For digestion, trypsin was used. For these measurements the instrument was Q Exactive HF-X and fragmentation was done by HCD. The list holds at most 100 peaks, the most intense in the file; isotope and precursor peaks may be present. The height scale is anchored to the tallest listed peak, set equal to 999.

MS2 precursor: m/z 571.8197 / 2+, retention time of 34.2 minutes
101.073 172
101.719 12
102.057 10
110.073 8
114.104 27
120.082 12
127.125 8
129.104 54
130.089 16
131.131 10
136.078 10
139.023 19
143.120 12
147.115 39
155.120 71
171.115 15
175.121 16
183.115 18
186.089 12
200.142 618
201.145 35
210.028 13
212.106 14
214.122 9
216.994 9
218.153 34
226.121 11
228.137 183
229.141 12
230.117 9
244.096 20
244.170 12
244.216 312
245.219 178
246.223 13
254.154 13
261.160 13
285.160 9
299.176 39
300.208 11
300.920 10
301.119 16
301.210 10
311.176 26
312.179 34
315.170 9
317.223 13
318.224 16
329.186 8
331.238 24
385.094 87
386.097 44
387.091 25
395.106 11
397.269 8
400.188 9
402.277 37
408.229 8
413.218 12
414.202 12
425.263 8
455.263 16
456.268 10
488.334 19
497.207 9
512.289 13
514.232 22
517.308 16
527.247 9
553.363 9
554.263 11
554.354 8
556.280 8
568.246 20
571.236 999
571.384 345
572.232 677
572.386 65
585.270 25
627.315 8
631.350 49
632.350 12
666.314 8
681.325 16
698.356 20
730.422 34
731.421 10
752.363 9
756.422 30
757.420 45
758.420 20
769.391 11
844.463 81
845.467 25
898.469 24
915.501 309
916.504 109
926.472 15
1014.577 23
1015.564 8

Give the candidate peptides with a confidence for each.
(cam)-AVANVNDAIAK
Assignment confidence: probable, 85%
Other contenders: something else, unlikely, 15%

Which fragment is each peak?
147.115 y1; 218.153 y2; 331.238 y3; 402.277 y4; 517.308 y5; 631.350 y6; 730.422 y7; 844.463 y8; 915.501 y9; 1014.577 y10; 228.137 b2; 299.176 b3; 413.218 b4; 512.289 b5; 129.104 y1-H2O; 130.089 y1-NH3; 898.469 y9-NH3; 101.073 a1; 200.142 a2; 143.120 internal VA-CO; 171.115 internal VA; 186.089 internal AN; 214.122 internal NV; 285.160 internal VAN; 301.119 internal NDA; 400.188 internal VNDA; 414.202 internal NDAI; 201.145 a2 isotope; 229.141 b2 isotope; 632.350 y6 isotope; 731.421 y7 isotope; 845.467 y8 isotope; 916.504 y9 isotope

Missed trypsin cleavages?
No missed sites.

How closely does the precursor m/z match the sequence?
Against the calculated m/z of 571.8118, the error is +13.7 ppm.

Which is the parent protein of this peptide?
Enolase (eno, A0AB35G0D6, Leuconostoc gelidum), residues 67 to 77; number of other genes with the same peptide: 1.

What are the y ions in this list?
y1, y2, y3, y4, y5, y6, y7, y8, y9 and y10.